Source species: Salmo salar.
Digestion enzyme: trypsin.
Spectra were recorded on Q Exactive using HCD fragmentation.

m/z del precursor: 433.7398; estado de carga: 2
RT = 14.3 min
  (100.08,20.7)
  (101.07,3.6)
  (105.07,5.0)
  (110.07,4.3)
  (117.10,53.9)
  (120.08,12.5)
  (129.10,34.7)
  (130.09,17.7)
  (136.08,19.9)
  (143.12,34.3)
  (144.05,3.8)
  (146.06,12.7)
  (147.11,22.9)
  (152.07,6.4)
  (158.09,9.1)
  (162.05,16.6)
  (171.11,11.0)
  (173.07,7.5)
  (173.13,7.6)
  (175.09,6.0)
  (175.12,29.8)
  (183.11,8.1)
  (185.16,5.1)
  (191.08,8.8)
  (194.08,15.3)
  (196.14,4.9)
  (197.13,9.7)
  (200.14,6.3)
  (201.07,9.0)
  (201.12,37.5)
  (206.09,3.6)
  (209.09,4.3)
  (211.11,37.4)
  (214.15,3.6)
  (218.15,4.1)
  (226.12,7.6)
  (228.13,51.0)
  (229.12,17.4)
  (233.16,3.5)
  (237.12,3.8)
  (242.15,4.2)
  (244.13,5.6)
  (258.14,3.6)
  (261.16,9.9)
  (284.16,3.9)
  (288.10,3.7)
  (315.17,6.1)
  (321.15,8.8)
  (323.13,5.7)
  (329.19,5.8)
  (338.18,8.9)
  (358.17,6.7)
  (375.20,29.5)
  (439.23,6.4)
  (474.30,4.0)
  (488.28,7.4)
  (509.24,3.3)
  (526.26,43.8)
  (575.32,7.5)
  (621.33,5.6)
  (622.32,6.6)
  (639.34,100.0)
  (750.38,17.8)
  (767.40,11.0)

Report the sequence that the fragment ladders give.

The neutral mass is 865.465 Da for the 2+ precursor at m/z 433.7398.

From a start of water plus a proton (19.018), the y ions read from the C-terminal end:
y1 175.12: +156.10 = R
y2 338.18: +163.06 = Y
y3 439.23: +101.05 = T
y4 526.26: +87.03 = S
y5 639.34: +113.08 = L/I
y6 767.40: +128.06 = Q
End of the y ladder to MH+: 99.07 = V

The matched sequence, VQLSTYR, has a theoretical mass of 865.466 Da. The masses do not tell L from I, so that choice is not read from the ladders.

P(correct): 99%
Marked peaks: 175.12: y1+; 338.18: y2+; 439.23: y3+; 526.26: y4+; 639.34: y5+; 767.40: y6+; 228.13: b2+; 158.09: y1-NH3+; 321.15: y2-NH3+; 509.24: y4-NH3+; 621.33: y5-H2O+; 622.32: y5-NH3+; 750.38: y6-NH3+; 375.20: y6-H2O++; 211.11: b2-NH3+; 200.14: a2+; 173.13: internal LS-CO; 183.11: internal LS-H2O; 201.12: internal LS; 214.15: internal QL-CO; 242.15: internal QL; 101.07: Imm-Q; 136.08: Imm-Y